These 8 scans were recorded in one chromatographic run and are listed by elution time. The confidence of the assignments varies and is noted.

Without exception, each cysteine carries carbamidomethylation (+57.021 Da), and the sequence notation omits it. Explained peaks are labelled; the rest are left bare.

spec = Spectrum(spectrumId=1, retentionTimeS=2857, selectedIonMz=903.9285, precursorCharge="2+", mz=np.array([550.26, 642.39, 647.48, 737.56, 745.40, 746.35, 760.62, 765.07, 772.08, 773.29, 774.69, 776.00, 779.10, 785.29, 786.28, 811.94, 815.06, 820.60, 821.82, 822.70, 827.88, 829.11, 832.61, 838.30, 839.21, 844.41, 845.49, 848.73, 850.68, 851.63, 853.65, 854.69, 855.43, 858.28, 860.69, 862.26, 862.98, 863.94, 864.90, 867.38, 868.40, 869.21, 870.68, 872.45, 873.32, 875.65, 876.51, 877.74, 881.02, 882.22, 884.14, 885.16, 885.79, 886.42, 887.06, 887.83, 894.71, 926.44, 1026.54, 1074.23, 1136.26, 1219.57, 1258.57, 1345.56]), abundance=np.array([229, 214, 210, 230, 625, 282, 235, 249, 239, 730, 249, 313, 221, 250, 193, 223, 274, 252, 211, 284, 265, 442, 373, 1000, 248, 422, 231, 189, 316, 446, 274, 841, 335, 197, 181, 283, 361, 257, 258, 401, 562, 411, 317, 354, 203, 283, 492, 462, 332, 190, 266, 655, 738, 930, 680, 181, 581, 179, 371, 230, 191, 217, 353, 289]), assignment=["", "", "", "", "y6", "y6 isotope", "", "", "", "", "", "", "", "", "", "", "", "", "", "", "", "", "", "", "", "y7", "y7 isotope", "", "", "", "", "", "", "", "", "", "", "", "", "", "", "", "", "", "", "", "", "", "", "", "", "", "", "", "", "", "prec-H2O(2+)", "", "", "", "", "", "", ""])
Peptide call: ESLGSNSGTEVDLDQVR selected as M+1
Probability correct: 0.50
Alternatives: another sequence or form [0.50]

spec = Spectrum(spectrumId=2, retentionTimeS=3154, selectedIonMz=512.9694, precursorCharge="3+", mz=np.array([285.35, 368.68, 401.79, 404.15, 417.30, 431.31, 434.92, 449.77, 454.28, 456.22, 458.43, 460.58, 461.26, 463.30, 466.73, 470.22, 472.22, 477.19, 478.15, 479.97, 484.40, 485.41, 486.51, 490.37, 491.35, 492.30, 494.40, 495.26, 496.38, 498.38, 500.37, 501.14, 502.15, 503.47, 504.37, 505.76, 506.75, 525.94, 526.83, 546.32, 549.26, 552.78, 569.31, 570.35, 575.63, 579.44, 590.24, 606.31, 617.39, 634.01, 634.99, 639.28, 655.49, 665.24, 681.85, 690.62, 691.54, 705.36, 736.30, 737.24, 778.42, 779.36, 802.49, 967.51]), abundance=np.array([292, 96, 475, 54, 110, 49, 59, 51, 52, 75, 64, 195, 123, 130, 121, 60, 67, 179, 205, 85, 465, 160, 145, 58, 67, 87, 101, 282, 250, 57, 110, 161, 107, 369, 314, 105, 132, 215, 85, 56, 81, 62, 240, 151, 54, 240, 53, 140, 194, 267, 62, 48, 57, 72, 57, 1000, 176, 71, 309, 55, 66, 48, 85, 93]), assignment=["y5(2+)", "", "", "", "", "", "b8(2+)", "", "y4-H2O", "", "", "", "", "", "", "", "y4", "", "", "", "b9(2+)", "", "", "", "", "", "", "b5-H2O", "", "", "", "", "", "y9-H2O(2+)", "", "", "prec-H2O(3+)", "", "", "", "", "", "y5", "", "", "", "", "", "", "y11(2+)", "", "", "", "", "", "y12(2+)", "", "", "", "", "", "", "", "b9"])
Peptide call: GVLSRPEEVPALLR selected as M+1
Probability correct: 0.99

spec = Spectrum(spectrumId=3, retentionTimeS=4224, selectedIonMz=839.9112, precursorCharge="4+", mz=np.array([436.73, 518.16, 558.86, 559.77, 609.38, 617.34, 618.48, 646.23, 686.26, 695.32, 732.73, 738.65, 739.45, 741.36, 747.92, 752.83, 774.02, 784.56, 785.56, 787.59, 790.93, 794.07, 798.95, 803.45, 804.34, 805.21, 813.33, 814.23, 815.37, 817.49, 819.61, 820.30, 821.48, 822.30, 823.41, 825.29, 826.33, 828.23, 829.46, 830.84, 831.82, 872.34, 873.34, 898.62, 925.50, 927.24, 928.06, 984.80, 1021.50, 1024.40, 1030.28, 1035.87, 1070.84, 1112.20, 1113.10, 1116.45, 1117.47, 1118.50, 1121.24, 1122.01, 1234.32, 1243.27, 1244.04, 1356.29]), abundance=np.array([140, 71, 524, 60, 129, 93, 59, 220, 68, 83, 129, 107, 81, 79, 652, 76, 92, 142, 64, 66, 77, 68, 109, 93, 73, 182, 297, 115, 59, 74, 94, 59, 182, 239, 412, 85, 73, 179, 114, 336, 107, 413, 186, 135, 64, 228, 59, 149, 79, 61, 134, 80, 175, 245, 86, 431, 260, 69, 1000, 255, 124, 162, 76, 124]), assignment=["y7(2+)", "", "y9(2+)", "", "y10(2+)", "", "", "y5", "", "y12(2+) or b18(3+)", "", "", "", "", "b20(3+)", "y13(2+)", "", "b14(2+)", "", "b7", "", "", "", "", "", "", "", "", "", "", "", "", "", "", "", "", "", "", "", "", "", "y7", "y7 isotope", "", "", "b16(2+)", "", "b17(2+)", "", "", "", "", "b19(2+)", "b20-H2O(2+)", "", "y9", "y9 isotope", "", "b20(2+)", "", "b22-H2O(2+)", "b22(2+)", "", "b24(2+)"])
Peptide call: HIVPDKPLPVNDELVWDN[Deamidated]GTPFPEPCVDR
Probability correct: 0.80
Alternatives: another sequence or form [0.20]

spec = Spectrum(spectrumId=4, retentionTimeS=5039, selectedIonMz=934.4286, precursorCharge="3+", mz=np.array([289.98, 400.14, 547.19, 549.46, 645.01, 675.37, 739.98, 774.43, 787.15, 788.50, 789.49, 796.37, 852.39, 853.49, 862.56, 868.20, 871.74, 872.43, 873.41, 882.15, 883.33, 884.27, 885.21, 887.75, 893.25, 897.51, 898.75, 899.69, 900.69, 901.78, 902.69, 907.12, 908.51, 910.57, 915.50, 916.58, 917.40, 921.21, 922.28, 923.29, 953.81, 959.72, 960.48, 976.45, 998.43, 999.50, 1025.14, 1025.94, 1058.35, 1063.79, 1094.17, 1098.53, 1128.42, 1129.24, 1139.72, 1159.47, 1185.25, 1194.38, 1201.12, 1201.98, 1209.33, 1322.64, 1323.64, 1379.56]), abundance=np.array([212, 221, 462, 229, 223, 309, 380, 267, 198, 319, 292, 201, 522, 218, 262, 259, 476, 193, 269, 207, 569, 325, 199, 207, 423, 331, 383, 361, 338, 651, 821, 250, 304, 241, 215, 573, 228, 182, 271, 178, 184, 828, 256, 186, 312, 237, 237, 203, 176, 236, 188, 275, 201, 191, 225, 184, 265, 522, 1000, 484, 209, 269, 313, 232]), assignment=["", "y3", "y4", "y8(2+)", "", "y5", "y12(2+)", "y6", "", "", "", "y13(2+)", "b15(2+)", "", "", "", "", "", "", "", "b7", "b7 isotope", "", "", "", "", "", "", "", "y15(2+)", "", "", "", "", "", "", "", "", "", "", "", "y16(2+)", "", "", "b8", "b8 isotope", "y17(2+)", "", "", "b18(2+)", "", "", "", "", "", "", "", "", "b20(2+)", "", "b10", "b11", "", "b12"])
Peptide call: EAMCFLMDPNLGPQVCYVQFPQR selected as M+1
Probability correct: 0.99

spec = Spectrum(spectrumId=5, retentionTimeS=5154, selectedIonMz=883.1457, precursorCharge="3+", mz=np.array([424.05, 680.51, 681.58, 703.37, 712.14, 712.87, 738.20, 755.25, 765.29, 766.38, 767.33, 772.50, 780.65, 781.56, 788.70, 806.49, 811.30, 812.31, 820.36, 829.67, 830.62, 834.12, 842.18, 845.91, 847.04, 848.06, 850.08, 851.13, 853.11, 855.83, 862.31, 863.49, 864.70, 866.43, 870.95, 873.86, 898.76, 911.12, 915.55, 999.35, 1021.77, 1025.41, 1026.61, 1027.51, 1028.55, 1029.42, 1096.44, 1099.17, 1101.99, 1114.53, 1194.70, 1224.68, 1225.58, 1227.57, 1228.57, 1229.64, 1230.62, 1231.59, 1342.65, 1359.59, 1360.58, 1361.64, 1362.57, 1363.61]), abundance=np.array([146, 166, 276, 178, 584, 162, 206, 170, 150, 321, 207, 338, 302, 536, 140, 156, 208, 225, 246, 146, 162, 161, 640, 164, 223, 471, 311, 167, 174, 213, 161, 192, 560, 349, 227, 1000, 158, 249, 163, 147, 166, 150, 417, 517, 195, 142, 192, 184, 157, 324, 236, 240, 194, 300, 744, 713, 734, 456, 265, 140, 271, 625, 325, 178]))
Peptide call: none found

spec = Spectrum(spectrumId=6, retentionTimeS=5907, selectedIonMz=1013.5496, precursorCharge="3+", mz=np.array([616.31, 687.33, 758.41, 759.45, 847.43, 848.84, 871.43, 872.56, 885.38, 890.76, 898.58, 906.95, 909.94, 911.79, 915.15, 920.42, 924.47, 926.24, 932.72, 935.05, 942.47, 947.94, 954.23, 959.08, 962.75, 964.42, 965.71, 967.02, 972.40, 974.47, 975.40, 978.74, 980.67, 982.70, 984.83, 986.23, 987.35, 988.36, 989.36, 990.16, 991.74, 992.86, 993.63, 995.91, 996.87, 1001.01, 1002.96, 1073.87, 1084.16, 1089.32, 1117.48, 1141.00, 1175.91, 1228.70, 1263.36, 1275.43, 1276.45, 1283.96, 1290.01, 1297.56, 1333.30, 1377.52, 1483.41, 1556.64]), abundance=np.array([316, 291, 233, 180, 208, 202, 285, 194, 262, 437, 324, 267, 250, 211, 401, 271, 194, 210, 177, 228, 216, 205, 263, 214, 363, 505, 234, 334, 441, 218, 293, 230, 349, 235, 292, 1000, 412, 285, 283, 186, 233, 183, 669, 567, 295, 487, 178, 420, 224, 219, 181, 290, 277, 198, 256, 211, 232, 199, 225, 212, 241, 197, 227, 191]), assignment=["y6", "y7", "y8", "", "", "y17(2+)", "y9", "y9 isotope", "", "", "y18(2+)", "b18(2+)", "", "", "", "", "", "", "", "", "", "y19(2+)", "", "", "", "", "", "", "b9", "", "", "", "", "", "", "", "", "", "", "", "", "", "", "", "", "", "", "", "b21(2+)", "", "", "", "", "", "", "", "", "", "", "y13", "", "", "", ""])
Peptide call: TFPEVDLIGGNVVTIGQAQNLIAAGVDGLR selected as M+1
Probability correct: 0.90

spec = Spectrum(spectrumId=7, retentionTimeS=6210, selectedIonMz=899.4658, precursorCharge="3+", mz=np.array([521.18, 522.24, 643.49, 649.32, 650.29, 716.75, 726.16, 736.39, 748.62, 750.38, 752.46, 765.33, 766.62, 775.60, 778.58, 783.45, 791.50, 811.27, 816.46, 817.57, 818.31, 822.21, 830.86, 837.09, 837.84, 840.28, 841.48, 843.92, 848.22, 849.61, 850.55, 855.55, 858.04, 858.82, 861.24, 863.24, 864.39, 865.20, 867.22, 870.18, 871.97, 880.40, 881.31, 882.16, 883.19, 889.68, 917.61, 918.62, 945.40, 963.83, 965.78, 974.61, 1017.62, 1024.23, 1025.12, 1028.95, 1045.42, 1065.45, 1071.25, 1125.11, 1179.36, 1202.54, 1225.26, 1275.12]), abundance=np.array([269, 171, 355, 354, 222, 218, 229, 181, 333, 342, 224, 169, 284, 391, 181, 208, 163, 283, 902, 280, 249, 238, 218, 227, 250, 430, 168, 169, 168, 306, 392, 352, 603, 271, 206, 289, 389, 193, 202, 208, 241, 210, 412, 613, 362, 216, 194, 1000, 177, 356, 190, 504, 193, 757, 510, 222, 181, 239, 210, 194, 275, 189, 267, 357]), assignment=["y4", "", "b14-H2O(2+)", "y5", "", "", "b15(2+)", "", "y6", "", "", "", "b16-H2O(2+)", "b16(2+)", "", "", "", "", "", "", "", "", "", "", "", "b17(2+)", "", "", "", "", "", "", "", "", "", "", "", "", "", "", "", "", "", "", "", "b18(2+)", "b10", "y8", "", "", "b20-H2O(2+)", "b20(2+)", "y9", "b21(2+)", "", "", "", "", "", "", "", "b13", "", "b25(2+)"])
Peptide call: SPTGSSLSAESVVTFVEVGLVQCLTK selected as M+1
Probability correct: 0.90

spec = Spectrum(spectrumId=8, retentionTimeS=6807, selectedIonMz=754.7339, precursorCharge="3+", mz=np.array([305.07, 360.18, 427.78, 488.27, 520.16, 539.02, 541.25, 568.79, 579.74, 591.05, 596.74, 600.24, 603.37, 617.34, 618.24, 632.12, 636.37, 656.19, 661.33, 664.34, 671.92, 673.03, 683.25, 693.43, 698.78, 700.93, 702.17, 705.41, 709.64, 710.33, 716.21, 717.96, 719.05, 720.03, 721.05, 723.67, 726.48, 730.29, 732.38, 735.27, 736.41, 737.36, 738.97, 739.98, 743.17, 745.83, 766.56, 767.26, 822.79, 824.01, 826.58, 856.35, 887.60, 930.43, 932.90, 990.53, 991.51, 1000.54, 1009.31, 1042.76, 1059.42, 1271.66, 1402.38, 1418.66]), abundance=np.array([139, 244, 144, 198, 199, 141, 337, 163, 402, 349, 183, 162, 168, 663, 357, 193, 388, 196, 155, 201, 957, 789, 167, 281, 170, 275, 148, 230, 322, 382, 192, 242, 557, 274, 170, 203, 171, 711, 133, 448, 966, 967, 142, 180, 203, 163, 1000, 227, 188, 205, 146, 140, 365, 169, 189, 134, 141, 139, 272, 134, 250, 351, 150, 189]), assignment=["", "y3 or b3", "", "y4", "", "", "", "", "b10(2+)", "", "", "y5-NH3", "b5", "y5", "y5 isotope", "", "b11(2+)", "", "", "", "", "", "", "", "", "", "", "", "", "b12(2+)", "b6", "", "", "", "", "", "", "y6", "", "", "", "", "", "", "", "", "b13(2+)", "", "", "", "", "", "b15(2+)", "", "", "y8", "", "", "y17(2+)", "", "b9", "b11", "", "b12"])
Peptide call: MLDDQIETIVLFLLEQQGR selected as M+1
Probability correct: 0.99

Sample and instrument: Digestion: trypsin. Fragmentation method: CID. MS2 resolution: low (0.5 m/z tolerance).